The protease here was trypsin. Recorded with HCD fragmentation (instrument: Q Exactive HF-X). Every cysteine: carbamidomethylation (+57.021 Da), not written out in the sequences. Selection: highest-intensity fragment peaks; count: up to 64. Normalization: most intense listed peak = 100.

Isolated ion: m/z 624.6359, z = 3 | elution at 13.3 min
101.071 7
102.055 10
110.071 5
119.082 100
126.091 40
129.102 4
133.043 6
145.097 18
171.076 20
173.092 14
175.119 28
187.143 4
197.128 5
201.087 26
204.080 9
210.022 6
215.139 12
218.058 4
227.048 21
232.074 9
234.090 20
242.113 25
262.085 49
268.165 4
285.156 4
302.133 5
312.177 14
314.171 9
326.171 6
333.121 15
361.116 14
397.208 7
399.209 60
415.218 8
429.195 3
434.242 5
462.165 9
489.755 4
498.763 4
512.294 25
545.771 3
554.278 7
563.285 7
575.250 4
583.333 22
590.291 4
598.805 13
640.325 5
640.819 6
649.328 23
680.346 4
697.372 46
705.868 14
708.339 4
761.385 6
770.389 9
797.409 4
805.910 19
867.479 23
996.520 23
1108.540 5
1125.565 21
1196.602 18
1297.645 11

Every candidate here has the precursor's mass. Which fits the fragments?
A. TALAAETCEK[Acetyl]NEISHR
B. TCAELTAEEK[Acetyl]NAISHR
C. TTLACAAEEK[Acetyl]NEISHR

TCAELTAEEK[Acetyl]NAISHR, listed as B. Per candidate, the matched b and y ions number 5 for A, 23 for B and 4 for C.

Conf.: 99%
Annotation:
- y1 +R, 175.119
- y2 +H, 312.177
- y3 +S, 399.209
- y4 +I, 512.294
- y5 +A, 583.333
- y6 +N, 697.372
- y7 +K[Acetyl], 867.479
- y7++, 434.242
- y8 +E, 996.520
- y8++, 498.763
- y9 +E, 1125.565
- y9++, 563.285
- y10 +A, 1196.602
- y10++, 598.805
- y11 +T, 1297.645
- y11++, 649.328
- y12++ +L, 705.868
- y13++ +E, 770.389
- y14++ +A, 805.910
- b2 +TC, 262.085
- b3 +A, 333.121
- b4 +E, 462.165
- b5 +L, 575.250
- y6-NH3, 680.346
- y8-H2O++, 489.755
- y9-NH3, 1108.540
- y9-H2O++, 554.278
- y10-NH3++, 590.291
- y11-H2O++, 640.325
- y11-NH3++, 640.819
- y13-H2O++, 761.385
- a2, 234.090
- internal TA-CO, 145.097
- internal TA, 173.092
- internal LT-CO, 187.143
- internal LT-H2O, 197.128
- internal AE, 201.087
- internal CA-CO, 204.080
- internal LT, 215.139
- internal CA, 232.074
- internal K[Acetyl]N, 285.156
- internal TAE, 302.133
- internal AEL, 314.171
- internal CAE, 361.116
- internal AELT, 415.218
- internal EEK[Acetyl], 429.195
- Imm-E, 102.055
- Imm-H, 110.071
- Imm-K(ac)-NH3, 126.091
- Imm-C(cam), 133.043